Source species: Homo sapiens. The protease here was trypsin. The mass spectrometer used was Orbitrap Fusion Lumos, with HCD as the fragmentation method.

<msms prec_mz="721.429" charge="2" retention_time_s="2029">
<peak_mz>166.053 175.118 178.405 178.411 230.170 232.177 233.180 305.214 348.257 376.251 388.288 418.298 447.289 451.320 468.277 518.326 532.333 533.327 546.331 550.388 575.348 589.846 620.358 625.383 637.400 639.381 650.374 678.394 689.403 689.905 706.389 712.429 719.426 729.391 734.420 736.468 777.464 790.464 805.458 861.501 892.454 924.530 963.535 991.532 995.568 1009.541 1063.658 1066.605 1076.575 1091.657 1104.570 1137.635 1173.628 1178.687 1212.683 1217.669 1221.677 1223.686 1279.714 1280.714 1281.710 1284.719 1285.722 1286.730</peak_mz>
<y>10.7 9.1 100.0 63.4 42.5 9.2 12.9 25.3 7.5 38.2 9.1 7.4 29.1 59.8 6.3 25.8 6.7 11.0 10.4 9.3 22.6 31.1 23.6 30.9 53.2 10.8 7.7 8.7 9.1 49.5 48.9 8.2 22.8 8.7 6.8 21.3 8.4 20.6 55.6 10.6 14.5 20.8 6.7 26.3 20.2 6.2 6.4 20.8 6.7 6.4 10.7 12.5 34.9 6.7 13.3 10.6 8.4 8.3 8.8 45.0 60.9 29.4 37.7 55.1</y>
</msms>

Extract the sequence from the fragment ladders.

At charge 2+, a precursor m/z of 721.429 gives a neutral mass of 1440.843 Da.

y ladder, read from the C-terminal end, beginning with water plus a proton (19.018):
y1 451.320: +432.302 = K(+304.21)
y2 637.400: +186.080 = W
y3 736.468: +99.068 = V
y5 924.530: +188.062 = maybe G + M, or S + T; order not shown
y6 995.568: +71.038 = A
y7 1066.605: +71.037 = A
How far from the last y ion to MH+? 375.25 = A with the terminal +304.21

b ions: N-terminus first, starting mass one proton (1.007):
b1 376.251: +375.244 = A with the terminal +304.21
b2 447.289: +71.038 = A
b3 518.326: +71.037 = A
b4 575.348: +57.022 = G
b5 706.389: +131.041 = M
b6 805.458: +99.069 = V
b7 991.532: +186.074 = W
(MH+ - H2O) less the final b ion: 432.31 = K(+304.21)

It matches (+304.21)-AAAGMVWK(+304.21), which is 1440.841 Da by calculation.

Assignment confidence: 0.99
Peak assignments:
305.214  tag ion
348.257  a1
376.251  b1
447.289  b2
451.320  y1
518.326  b3
575.348  b4
637.400  y2
678.394  a5
706.389  b5
712.429  parent-H2O^2
736.468  y3
777.464  a6
805.458  b6
924.530  y5
963.535  a7
991.532  b7
995.568  y6
1066.605  y7